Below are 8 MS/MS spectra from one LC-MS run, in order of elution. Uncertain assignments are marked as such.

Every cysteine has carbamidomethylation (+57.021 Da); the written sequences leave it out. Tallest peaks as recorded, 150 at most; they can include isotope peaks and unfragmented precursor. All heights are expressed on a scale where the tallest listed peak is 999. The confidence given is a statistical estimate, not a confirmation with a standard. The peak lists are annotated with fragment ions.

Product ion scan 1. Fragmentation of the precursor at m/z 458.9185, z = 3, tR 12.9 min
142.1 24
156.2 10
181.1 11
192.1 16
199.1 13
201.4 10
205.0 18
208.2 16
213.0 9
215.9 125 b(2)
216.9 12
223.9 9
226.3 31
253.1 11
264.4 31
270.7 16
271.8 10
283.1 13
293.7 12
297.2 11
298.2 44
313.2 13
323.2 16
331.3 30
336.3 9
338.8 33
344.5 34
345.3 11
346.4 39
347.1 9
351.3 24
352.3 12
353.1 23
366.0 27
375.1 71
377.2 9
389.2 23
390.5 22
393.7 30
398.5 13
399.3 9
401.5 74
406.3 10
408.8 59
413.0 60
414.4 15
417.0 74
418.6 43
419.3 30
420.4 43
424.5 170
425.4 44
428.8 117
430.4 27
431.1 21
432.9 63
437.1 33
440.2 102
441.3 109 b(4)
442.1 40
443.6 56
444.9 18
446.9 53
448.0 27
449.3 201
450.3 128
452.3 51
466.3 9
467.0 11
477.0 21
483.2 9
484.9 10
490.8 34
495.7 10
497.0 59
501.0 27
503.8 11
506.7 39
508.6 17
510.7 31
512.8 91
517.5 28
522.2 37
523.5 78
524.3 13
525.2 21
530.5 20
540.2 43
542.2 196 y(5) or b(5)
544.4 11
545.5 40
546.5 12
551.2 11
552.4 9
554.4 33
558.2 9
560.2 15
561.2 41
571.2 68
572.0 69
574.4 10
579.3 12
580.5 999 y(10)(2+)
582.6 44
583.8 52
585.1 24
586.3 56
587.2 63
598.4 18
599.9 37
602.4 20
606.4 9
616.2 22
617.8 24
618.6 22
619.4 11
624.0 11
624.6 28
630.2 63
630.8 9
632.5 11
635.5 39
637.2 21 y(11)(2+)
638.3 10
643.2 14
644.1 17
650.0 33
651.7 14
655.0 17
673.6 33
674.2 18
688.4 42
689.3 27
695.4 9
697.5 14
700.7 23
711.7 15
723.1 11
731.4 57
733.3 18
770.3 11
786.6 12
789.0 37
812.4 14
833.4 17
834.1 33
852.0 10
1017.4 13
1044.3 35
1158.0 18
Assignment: TNPKTYQPALNK [0.95]
Protein: Lipoprotein, FMN-binding protein (lp_1070, F9UMN8)

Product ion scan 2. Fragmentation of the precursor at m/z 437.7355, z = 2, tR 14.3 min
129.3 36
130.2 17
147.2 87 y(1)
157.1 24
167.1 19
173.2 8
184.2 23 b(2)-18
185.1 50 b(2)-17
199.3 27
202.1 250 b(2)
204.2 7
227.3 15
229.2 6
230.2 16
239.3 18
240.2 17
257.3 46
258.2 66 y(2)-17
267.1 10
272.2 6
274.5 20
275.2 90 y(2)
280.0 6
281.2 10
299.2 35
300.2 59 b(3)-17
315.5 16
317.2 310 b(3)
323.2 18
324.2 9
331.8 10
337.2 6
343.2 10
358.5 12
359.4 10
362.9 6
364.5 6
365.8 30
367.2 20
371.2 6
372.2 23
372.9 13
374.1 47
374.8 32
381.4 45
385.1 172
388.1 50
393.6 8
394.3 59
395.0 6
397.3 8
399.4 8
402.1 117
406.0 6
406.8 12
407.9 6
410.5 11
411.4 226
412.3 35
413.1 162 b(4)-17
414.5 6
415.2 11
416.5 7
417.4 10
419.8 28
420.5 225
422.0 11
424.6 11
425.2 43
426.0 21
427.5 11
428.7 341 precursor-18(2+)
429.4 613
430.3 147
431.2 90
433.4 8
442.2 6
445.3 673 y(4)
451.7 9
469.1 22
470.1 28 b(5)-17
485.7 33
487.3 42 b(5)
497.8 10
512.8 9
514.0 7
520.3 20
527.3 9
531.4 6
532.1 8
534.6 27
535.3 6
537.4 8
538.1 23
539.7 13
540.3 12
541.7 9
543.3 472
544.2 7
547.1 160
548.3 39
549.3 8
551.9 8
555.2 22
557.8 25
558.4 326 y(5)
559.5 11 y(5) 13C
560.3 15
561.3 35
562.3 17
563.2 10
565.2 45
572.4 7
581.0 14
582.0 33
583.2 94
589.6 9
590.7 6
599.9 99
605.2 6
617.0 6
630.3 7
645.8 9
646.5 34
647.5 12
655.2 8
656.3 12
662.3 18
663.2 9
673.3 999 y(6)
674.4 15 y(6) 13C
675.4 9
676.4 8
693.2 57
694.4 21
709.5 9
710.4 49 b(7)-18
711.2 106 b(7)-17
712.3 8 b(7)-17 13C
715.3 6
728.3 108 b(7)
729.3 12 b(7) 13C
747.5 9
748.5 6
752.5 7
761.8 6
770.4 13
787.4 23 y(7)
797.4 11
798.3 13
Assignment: SNDLGLQK [0.99]
Protein: Cystine ABC transporter, substrate binding protein (lp_3209, F9UTB5)

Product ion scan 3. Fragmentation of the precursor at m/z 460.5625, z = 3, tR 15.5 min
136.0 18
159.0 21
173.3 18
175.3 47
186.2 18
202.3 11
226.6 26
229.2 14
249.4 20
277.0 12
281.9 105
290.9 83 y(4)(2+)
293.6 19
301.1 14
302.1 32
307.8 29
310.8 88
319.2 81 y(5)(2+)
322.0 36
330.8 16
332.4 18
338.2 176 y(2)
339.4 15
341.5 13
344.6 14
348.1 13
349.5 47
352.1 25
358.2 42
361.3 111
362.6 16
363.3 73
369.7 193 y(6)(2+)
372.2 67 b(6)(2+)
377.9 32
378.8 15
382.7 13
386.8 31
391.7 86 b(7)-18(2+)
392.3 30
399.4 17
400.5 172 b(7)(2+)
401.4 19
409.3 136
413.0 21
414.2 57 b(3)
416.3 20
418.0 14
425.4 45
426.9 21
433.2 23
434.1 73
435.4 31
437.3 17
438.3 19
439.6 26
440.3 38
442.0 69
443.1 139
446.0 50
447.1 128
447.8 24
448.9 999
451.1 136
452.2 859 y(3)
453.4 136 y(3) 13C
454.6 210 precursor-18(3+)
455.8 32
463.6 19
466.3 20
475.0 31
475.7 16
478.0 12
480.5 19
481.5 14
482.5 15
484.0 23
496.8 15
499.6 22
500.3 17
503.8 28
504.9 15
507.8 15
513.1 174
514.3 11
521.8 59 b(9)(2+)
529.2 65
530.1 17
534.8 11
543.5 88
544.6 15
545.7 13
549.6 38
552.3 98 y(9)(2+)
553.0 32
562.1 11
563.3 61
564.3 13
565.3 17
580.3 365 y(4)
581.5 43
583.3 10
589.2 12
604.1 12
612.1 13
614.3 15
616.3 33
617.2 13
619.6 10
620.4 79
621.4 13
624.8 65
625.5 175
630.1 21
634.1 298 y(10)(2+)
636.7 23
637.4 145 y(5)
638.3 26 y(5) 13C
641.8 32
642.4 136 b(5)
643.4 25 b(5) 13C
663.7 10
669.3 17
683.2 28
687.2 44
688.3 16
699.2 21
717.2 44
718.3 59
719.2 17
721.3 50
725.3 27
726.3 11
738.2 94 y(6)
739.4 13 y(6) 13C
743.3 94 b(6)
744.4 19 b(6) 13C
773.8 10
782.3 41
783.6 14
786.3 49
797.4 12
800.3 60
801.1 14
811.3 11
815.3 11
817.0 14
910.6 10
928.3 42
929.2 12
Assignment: IYHVETGQNYR [0.99]
Protein: Cell surface protein, lipoprotein (lp_0689, F9ULS6)

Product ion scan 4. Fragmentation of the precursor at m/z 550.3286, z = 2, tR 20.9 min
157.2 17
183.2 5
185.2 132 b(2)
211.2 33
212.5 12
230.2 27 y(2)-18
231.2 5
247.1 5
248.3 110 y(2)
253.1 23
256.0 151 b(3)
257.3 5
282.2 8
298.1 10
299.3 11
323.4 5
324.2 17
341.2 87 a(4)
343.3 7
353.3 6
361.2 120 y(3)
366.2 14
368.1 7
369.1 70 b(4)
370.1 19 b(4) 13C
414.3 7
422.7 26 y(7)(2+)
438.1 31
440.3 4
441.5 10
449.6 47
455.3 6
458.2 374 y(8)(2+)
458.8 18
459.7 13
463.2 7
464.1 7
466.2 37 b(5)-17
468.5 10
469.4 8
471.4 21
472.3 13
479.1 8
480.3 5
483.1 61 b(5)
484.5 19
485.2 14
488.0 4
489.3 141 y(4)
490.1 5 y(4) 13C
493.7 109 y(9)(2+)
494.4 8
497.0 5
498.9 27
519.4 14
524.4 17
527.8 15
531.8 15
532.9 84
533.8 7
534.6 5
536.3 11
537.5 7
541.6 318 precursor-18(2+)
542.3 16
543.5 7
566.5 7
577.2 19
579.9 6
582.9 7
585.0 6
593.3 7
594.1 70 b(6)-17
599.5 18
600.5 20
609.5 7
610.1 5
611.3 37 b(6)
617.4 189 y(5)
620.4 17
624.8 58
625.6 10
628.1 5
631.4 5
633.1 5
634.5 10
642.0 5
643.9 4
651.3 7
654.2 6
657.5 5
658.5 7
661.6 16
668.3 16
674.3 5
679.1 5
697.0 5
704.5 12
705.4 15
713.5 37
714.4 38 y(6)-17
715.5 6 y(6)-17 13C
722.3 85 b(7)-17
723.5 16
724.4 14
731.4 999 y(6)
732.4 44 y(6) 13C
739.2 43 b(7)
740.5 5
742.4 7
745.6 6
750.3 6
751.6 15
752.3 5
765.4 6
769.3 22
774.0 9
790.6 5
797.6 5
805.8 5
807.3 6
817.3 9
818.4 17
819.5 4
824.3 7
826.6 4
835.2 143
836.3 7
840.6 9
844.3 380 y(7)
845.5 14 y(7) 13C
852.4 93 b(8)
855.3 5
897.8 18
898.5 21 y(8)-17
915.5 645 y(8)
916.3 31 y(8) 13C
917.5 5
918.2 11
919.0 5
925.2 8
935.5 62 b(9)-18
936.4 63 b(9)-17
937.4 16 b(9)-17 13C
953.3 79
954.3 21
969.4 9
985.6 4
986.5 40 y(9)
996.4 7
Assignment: LAALNQQLTK [0.99]
Protein: Lipoprotein (lp_1812, F9UPF5)

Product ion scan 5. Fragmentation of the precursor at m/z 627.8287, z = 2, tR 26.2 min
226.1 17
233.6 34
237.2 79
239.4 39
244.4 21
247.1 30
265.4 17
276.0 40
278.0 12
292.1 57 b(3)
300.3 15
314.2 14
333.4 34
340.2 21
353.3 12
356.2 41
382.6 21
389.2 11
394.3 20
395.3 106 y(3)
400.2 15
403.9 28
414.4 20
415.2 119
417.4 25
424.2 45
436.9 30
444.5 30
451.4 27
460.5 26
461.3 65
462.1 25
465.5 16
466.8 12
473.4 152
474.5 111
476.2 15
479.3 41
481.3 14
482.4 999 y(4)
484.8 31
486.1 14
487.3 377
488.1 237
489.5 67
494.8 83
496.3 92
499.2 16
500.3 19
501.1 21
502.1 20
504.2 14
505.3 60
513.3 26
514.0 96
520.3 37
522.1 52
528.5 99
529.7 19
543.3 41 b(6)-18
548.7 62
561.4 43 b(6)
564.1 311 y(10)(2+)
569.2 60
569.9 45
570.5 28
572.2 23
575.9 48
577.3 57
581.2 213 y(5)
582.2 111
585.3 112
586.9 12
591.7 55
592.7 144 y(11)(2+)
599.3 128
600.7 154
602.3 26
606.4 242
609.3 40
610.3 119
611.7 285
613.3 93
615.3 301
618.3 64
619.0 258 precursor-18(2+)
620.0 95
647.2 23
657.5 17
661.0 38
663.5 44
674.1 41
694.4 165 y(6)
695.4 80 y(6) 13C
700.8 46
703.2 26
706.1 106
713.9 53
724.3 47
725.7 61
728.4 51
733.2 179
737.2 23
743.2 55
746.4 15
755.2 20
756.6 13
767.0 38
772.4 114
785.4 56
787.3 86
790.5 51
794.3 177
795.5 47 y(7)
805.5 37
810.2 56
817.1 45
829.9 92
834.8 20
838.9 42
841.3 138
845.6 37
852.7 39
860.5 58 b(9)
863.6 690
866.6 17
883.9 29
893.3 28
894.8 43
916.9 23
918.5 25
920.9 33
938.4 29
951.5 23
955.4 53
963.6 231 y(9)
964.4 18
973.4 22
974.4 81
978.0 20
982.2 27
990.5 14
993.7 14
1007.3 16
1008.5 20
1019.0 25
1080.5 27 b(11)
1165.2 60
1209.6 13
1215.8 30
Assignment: AGYPATIVSGYR [0.99]
Protein: Serine-type D-Ala-D-Ala carboxypeptidase (dacB, F9UMJ2)

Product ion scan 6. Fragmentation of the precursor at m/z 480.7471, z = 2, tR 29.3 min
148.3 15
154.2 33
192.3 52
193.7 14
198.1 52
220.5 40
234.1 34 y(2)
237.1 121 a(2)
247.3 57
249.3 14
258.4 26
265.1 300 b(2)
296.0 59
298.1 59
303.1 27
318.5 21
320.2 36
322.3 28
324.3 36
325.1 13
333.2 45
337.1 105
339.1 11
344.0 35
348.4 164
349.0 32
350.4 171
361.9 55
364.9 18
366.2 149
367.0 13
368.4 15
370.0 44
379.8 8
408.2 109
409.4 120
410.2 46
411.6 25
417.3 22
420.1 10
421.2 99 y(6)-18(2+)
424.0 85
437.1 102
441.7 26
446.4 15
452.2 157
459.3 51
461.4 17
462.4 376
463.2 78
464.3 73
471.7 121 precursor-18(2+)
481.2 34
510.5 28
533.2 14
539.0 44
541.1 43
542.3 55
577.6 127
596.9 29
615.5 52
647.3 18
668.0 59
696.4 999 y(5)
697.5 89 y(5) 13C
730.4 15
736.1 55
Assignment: TYYIWSK [0.70]

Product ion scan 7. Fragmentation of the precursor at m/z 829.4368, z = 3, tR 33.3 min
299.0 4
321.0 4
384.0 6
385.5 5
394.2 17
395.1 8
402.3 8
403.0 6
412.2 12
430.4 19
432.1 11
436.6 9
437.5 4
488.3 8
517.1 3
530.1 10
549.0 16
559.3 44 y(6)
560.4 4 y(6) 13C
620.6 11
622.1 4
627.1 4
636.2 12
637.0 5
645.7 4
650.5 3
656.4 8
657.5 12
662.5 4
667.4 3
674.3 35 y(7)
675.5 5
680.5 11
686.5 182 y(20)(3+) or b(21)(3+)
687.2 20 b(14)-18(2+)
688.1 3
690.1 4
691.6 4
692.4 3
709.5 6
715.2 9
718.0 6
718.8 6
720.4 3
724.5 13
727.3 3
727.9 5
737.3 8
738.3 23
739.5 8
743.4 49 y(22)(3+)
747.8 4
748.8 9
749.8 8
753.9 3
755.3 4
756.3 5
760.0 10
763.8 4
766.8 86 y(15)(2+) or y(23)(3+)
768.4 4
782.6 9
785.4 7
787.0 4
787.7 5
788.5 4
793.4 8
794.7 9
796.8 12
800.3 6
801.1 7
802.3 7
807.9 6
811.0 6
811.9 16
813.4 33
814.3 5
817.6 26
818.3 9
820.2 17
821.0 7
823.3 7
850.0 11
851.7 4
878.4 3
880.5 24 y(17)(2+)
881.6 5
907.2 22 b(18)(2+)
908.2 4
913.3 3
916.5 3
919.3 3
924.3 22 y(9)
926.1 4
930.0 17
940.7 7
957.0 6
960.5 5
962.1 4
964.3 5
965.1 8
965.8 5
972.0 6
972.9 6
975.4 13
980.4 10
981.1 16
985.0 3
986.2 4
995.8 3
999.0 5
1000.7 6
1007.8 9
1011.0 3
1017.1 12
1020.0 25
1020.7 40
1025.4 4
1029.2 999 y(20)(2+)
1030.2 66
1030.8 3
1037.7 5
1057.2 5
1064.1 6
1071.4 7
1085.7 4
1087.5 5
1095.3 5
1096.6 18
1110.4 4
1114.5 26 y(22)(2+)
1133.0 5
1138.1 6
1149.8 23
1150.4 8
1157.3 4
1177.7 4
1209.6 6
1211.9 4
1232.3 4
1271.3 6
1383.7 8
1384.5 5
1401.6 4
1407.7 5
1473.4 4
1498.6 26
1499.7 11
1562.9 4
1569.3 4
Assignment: STAGLPTVDLGHQITAHIDAGAGQR [0.99]
Protein: Lipoprotein (lp_1812, F9UPF5)

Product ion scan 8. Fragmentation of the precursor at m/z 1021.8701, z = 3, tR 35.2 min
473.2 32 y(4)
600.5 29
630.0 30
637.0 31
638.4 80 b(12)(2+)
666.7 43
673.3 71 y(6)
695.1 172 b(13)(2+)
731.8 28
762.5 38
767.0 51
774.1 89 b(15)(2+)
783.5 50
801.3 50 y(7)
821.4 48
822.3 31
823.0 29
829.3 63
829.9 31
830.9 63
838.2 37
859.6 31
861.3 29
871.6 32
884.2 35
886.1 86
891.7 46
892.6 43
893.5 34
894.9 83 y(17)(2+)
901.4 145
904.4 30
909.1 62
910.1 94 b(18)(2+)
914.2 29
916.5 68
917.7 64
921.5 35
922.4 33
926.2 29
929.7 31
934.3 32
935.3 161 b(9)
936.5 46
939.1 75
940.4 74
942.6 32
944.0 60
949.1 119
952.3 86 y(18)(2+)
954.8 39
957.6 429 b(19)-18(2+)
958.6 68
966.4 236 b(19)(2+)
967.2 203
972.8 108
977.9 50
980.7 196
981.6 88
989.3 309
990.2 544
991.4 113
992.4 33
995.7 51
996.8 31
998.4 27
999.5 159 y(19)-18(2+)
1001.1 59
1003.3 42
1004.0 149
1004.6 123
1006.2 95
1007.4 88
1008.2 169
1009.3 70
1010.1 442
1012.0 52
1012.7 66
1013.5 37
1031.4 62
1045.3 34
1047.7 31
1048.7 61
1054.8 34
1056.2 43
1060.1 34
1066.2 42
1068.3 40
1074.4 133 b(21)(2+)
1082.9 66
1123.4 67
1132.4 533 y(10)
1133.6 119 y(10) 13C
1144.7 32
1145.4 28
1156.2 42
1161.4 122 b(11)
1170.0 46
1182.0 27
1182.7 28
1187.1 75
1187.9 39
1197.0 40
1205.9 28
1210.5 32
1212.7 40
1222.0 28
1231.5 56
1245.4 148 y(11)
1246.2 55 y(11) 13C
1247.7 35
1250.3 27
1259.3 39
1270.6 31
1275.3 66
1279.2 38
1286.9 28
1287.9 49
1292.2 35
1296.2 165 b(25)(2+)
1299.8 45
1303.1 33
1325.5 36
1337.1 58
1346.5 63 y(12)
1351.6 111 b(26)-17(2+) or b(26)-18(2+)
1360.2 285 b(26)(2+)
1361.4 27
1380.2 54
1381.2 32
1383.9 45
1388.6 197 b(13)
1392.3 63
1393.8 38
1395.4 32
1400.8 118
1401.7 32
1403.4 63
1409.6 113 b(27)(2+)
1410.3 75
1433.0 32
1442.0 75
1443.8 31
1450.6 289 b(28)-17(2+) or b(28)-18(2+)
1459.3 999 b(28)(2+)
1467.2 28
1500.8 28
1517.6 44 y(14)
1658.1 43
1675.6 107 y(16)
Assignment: SQGQLAHNVLLNIGTNGTITDDQAEQVVK [0.99]
Protein: Acyltransferase (lp_0856, F9UM68)

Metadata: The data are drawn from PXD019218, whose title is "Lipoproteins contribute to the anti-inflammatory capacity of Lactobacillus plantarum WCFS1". Sample source (organism): Lactiplantibacillus plantarum WCFS1. Lactobacillus plantarum WCFS1 wild type and its lgt (prolipoprotein diacylglyceryl transferase) deletion mutant were compared by proteomics of culture supernatant proteins. The aim was to see how loss of lipoprotein acylation changes the secreted proteins, including release of lipoproteins. The sample: strain: WCFS1; material: culture supernatant proteins; medium: chemically defined medium; extract: TCA precipitation, SDS-PAGE gel slices; genotype: lgt deletion mutant; fraction: gel slice 5. The proteins were cleaved with trypsin. Setup: LTQ Orbitrap, CID. Fragments were measured at unit resolution, so match them within 0.5 m/z.